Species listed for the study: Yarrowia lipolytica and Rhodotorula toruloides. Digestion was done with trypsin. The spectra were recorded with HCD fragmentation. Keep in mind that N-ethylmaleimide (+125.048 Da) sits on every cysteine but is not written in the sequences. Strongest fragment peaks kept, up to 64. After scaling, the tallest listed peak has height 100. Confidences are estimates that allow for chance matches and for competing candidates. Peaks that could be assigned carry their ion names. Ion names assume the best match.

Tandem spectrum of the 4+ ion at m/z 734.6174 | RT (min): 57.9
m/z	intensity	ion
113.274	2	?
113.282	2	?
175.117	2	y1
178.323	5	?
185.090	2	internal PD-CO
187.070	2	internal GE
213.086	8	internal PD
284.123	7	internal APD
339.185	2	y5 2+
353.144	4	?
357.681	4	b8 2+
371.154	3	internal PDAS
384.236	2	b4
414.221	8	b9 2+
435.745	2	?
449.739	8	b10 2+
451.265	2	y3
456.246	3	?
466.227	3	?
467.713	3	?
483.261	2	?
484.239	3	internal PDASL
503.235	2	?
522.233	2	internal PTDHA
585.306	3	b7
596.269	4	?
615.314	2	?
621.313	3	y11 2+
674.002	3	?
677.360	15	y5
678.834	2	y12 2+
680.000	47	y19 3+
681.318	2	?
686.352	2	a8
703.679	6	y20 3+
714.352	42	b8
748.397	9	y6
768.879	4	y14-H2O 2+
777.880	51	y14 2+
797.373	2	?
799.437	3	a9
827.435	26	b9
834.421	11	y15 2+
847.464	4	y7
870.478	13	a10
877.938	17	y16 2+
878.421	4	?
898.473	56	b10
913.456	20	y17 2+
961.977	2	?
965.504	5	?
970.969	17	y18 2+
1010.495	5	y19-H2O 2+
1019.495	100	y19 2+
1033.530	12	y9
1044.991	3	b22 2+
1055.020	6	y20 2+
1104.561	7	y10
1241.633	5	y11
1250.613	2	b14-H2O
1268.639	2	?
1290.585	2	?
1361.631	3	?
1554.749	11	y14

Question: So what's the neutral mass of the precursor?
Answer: The value is 2934.440 Da, the product of (m/z − 1.00728) and 4.

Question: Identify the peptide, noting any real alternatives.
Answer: RAGVGSGELAPDASLPTDHAGEVAPEYIR (very high, 99%)

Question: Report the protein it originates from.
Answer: RHTO0S06e08416g1_1 (RHTO0S_06e08416g, A0A061AXN8, Rhodotorula toruloides), residues 1068 to 1096; number of other genes with the same peptide: 2.

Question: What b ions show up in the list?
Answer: b4, b7, b8, b9, b10 and b22.